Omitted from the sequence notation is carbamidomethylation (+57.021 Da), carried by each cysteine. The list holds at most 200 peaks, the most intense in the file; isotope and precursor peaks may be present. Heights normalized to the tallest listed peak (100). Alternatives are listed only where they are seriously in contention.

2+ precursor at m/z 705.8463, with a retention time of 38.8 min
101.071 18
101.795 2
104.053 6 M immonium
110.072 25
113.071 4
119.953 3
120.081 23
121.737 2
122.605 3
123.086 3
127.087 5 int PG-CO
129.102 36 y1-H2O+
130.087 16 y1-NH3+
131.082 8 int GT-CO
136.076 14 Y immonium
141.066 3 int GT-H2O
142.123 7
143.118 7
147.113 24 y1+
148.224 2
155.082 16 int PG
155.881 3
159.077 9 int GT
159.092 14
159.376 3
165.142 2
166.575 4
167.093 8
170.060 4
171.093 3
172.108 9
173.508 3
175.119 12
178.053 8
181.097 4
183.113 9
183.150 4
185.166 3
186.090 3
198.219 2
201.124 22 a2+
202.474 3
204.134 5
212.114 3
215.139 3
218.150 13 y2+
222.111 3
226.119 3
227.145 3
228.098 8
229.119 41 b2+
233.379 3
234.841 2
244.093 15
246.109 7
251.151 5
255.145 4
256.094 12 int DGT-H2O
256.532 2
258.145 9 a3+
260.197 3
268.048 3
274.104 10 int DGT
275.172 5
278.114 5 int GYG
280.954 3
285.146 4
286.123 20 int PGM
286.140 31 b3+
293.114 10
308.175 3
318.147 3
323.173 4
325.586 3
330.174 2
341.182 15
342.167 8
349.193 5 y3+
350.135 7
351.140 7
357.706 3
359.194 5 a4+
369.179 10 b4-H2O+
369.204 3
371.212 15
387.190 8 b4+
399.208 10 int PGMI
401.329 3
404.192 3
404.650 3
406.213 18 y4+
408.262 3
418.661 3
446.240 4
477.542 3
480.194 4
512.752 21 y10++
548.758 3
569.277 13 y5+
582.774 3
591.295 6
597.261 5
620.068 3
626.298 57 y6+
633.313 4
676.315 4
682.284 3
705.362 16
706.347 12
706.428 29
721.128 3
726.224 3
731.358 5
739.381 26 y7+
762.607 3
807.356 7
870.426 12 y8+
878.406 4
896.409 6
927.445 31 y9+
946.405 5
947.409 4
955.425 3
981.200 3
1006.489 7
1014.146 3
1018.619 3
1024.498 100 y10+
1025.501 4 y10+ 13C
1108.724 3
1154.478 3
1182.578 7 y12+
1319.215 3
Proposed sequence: LDGTPGMIGYGMAK
Posterior probability: 0.99
Elemental formula: C61H99N15O19S2
Share of listed intensity explained: 53%
Bonds covered: 12 of 13
Protein match: Dihydropteridine reductase (QDPR, P09417)
Position in protein: 141-154
Protein's organism: Homo sapiens
Precursor neutral mass: 1409.678 Da
Order not shown by the fragments: L1-D2

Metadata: Sample species: Homo sapiens. Recorded for this sample: clinical group: histologically normal; time: adult; material: kidney; extract: basic reversed-phase peptide fractionation; method: basic reversed-phase fractionation, LTQ Orbitrap Velos; fraction: 21. Fragmentation used: HCD.